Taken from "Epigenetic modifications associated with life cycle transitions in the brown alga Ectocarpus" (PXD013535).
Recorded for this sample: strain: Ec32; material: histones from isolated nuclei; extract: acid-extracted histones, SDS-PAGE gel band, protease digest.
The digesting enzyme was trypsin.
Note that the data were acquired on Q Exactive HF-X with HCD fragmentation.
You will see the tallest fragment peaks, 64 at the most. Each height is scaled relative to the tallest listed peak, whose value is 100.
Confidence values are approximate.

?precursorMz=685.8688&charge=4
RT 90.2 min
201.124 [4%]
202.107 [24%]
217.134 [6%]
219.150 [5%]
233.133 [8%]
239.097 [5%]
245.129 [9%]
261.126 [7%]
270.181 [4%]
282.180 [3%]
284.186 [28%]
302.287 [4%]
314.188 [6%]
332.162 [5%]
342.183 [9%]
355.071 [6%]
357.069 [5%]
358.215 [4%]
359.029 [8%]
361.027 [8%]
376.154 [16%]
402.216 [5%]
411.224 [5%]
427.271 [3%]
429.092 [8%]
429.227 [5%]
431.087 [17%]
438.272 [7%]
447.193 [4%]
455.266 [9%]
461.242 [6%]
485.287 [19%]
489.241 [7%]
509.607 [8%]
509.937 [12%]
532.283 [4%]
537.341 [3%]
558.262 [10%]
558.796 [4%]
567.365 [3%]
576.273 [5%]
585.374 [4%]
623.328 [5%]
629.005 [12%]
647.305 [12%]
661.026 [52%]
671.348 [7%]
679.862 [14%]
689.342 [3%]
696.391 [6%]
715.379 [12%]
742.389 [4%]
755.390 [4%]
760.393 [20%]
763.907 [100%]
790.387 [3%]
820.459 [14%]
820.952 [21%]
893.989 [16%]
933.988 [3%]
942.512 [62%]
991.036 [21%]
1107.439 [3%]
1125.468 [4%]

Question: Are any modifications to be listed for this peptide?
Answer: Yes, list oxidation on M1.

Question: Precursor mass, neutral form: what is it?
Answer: The neutral mass is 2739.446 Da, from (m/z − 1.00728) × 4.

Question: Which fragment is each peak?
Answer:
m/z 201.124: internal IS
m/z 217.134: internal PF-CO
m/z 233.133: a2
m/z 245.129: internal PF
m/z 261.126: b2
m/z 282.180: internal LAP
m/z 342.183: internal PPF
m/z 358.215: internal PFL
m/z 376.154: b3
m/z 411.224: internal PALE
m/z 455.266: internal PPFL
m/z 461.242: a4
m/z 489.241: b4
m/z 509.607: y13^3
m/z 509.937: y13^3 isotope
m/z 558.262: b5-H2O
m/z 558.796: y9^2
m/z 576.273: b5
m/z 623.328: y10^2
m/z 661.026: y17^3
m/z 671.348: b6-H2O
m/z 679.862: y11^2
m/z 696.391: b7-CH4SO
m/z 715.379: y12^2
m/z 742.389: b7-H2O
m/z 755.390: y13-NH3^2
m/z 760.393: b7
m/z 763.907: y13^2
m/z 820.459: y14^2
m/z 893.989: y15^2
m/z 933.988: y16-NH3^2
m/z 942.512: y16^2
m/z 991.036: y17^2

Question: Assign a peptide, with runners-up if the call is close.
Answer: M(ox)IDISLAPPFLPALEAEAITHYRR 99%